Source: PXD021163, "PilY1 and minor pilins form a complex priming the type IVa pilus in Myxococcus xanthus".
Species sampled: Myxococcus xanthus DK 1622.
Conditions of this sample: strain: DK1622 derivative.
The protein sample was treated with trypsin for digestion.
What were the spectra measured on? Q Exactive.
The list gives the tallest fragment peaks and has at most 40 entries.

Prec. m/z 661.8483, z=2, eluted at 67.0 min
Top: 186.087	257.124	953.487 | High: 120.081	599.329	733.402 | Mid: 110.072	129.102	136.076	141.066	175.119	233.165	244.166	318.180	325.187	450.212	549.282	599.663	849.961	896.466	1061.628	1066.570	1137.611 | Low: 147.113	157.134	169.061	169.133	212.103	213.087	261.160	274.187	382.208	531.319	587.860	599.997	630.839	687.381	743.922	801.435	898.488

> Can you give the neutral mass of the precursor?
It comes to 1321.682 Da, via (m/z − 1.00728) × 2.

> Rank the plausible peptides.
  ANALGYALVGSMR, 0.99

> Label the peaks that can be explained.
953.487 (y9); 257.124 (b3); 186.087 (b2); 733.402 (y7); 175.119 (y1); 1066.570 (y10); 450.212 (y4); 896.466 (y8); 136.076 (imm Y); 549.282 (y5); 1137.611 (y11); 169.061 (b2-NH3)

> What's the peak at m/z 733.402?
Ion y7 is the peak at m/z 733.402: the last 7 residues (ALVGSMR), charge 1+.

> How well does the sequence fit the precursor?
Error in ppm: +0.6 (calculated m/z 661.8479).

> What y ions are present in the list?
y1, y4, y5, y7, y8, y9, y10 and y11.

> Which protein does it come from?
MotA/TolQ/ExbB proton channel family protein (MXAN_6483, Q1CYB8), residues 210 to 222.